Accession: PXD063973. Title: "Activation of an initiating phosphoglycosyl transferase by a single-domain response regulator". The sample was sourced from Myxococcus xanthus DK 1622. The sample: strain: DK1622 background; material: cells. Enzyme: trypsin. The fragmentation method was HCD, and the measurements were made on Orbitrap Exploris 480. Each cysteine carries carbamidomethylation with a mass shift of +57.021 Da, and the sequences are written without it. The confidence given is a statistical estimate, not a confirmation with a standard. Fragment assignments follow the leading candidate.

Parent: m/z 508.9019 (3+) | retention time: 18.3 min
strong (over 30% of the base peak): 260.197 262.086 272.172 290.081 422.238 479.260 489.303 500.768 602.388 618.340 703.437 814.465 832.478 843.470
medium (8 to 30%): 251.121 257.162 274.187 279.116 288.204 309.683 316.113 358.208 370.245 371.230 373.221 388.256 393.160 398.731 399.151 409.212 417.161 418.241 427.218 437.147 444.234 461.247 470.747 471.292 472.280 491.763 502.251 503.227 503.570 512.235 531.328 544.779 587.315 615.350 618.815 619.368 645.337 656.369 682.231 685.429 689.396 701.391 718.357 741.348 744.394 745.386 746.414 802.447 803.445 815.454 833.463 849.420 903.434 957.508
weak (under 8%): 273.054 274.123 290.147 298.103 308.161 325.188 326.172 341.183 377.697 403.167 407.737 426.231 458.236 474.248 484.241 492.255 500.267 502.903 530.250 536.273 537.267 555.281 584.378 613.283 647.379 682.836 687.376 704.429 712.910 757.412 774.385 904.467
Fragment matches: 422.238 y8²⁺, 843.470 y8, 262.086 a2, 290.081 b2, 479.260 y9²⁺, 746.414 y7, 437.147 b3, 689.396 y6, 418.241 y3, 682.231 b5, 544.779 y10²⁺, 957.508 y9, 531.328 y4, 503.227 p-NH3³⁺, 470.747 y9-NH3²⁺, 257.162 y4-H2O²⁺, 393.160 internal FMN, 309.683 y5²⁺, 502.903 p-H2O³⁺, 290.147 y2, 682.836 y12²⁺, 536.273 y10-NH3²⁺
Candidates, best first: {"CEFMNPGASIKDR": "confident, 99%"}
Formula: C63H101N19O21S2
Calculated mass: 1523.6861 Da
Mass error: -1.4 ppm
Explained intensity: 31%
Source protein: Cystathionine beta-synthase (MXAN_2041, Q1DAQ3)